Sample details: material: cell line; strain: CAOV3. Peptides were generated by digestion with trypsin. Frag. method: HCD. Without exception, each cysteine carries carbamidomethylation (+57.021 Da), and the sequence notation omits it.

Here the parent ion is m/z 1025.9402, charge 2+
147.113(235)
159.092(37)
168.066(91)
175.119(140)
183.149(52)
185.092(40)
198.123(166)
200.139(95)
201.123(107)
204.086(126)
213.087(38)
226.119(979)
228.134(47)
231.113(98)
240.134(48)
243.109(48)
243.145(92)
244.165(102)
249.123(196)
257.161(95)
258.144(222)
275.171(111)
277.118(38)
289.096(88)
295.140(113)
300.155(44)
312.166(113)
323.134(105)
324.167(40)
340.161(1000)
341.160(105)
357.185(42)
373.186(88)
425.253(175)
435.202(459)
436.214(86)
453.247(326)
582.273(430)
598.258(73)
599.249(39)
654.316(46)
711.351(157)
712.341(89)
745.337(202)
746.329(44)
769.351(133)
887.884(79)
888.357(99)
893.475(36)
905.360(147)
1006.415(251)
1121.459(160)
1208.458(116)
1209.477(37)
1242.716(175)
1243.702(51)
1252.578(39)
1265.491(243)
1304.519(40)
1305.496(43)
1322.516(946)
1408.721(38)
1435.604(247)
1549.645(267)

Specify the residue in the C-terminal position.
It is lysine (K).

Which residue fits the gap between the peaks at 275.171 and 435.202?
The gap equals 160.031 and corresponds to cysteine (C) with carbamidomethylation, which has a residue mass of 160.031.

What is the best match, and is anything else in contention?
EFPQNLGGSDTCYFCQK
Probability correct: 0.99
Close rivals: none

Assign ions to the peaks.
int(PQN) at 340.16 | int(PQ) at 226.12 | y11 at 1322.52 | y3 at 435.20 | y4 at 582.27 | int(PQNL) at 453.25 | y13 at 1549.65 | y7 at 1006.42 | y12 at 1435.60 | y10 at 1265.49 | y1 at 147.11 | y2-NH3 at 258.14 | y5 at 745.34 | a2 at 249.12 | int(PQ-CO) at 198.12 | y8 at 1121.46 | b6-H2O at 711.35 | y6 at 905.36 | b7-NH3 at 769.35 | y9 at 1208.46 | y2 at 275.17 | y2-H2O at 257.16 | int(NL-CO) at 200.14 | b6-NH3 at 712.34 | int(FPQ) at 373.19 | int(CQ) at 289.10 | y15(2+) at 887.88 | b5-H2O at 598.26 | int(QN) at 243.11 | int(NL) at 228.13 | y11-NH3 at 1305.50 | y11-H2O at 1304.52 | b5-NH3 at 599.25 | b2 at 277.12